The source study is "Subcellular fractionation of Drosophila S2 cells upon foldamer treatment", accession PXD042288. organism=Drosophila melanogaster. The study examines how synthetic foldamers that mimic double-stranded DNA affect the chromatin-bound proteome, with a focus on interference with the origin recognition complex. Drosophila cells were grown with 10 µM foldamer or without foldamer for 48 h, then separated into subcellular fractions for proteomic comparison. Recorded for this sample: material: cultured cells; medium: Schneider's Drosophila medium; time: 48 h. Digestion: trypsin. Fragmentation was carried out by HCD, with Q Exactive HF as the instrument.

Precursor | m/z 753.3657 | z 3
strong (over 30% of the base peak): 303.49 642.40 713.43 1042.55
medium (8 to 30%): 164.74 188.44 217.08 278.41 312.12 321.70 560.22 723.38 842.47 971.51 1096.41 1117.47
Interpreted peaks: 642.40: y_6 | 321.70: y_6^2 | 713.43: y_7 +A | 842.47: y_8 +E | 971.51: y_9 +E | 1042.55: y_10 +A | 217.08: b_2 +SE | 560.22: b_5 +LDD | 1117.47: b_10
Match: SELDDLDSNQVAEEAPSAIVR - 90%
Modified residues: none
Molecular formula: C93H152N26O39
Calculated monoisotopic mass: 2257.0710 Da
Intensity explained: 65%
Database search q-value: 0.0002
Protein: Neural/ectodermal development factor IMP-L2 (ImpL2, Q09024)
Location: 100-120
Taxon: Drosophila melanogaster
Precursor neutral mass: 2257.075 Da
Order not fixed by the main ion series: S1-E2, L3-D5, L6-Q10, P16-R21